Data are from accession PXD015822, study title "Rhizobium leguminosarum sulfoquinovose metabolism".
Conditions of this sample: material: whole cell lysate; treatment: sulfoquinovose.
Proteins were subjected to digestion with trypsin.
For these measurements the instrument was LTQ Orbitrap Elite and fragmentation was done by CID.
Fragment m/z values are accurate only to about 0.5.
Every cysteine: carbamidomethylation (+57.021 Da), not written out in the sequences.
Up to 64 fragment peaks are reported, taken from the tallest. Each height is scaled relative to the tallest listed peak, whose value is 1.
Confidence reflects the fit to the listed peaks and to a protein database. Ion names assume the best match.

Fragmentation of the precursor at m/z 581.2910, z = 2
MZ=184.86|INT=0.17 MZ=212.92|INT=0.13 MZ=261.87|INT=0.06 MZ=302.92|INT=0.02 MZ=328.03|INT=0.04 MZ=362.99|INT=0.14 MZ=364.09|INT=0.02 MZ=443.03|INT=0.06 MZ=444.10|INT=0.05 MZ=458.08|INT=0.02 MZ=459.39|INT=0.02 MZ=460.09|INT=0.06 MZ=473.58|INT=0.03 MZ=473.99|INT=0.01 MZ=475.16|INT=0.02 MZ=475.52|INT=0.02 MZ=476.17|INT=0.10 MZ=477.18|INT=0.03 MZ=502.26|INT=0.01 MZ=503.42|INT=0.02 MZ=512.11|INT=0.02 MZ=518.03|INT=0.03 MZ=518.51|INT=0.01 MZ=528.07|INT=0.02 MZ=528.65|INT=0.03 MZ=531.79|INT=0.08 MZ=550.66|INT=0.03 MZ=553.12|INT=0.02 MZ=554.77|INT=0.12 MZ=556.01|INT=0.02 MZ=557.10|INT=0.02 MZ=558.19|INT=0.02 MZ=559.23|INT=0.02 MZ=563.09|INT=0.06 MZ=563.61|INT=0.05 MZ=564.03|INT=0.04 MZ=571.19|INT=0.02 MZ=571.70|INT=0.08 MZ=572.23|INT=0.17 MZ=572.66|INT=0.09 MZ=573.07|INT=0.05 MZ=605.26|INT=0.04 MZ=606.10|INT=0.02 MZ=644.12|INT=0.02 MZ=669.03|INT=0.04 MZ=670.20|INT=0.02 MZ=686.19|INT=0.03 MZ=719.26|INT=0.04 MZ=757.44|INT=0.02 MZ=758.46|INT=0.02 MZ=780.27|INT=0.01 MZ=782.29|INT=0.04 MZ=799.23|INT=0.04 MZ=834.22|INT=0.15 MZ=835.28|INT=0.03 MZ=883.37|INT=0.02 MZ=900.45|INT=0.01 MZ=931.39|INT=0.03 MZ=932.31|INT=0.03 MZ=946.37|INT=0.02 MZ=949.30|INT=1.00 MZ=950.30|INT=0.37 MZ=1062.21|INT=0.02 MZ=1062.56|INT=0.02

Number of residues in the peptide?
10 amino acid residues.

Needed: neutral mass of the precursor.
1160.567 Da = 2 × (m/z − 1.00728).

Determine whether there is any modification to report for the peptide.
No reportable modification.

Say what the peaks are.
{"y(2) +SR": 261.87, "y(3) +T": 362.99, "y(4) +L": 476.17, "y(5) +E": 605.26, "y(6) +N": 719.26, "y(7) +D": 834.22, "y(8) +D": 949.30, "y(8) 2+": 475.16, "y(9) 2+ +I": 531.79, "b(2) +VI": 212.92, "b(3) +D": 328.03, "b(4) +D": 443.03, "b(5) +N": 557.10, "b(6) +E": 686.19, "b(7) +L": 799.23, "y(8)-H2O": 931.39, "y(8)-NH3": 932.31, "b(6)-NH3": 669.03, "b(7)-NH3": 782.29, "b(8)-NH3": 883.37, "precursor-H2O 2+": 572.23, "y(3) 13C": 364.09, "y(4) 13C": 477.18, "b(6)-NH3 13C": 670.20, "y(7) 13C": 835.28, "y(8) 13C": 950.30}

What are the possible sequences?
* VIDDNELTSR, 0.99

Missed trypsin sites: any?
There are none.